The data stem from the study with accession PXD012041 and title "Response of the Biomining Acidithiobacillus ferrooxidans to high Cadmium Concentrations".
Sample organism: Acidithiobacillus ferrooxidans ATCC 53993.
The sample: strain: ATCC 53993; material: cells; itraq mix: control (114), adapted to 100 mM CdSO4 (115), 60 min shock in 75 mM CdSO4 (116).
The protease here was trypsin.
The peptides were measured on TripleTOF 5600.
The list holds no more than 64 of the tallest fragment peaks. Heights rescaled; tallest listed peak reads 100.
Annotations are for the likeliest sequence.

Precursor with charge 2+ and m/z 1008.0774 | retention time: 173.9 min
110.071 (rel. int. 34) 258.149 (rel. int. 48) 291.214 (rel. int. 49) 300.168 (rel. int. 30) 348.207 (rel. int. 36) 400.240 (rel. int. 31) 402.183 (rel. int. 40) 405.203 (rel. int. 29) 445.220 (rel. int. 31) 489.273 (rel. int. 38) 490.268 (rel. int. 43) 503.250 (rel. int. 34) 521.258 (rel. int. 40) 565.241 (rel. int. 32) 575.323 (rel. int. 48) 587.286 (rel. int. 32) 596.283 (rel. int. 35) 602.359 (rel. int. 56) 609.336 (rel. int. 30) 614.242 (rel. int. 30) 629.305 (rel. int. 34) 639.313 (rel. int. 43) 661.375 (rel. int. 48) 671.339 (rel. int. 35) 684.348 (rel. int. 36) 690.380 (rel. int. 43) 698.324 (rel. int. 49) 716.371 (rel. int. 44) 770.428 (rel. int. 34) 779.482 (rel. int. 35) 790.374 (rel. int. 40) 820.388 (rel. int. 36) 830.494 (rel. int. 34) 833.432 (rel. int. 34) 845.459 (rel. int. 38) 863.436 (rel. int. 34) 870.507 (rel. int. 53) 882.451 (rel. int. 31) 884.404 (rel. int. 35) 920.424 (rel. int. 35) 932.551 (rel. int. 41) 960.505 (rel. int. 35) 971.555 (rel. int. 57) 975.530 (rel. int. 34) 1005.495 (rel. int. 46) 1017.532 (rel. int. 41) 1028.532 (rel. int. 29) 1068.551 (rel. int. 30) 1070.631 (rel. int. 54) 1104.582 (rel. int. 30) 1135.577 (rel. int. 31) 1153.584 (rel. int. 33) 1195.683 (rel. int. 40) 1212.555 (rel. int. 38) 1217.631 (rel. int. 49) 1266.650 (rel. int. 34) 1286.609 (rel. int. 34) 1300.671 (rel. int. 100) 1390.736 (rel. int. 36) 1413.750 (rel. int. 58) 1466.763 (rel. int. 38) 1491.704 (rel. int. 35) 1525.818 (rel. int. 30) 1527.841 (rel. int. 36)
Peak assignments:
870.507 y7
971.555 y8 +T
1070.631 y9 +V
1300.671 y11 +DD
1413.750 y12 +L
489.273 b4
602.359 b5 +L
Best match: (+144.10)-TATALLDDVTPVLTVWR
Posterior probability: 0.90
Mods: an iTRAQ 4-plex tag on the N-terminus
Molecular formula: C89[13C]3H151N22[15N]O27
Calculated monoisotopic mass: 2014.1221 Da
Share of listed intensity explained: 17%
Bond coverage: 6 of 16
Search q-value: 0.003
From protein: RecBCD enzyme subunit RecC (recC, A0A2W1KEY6)
Protein positions: 914-930
Species: Acidithiobacillus ferrooxidans
Measured neutral mass: 2014.140 Da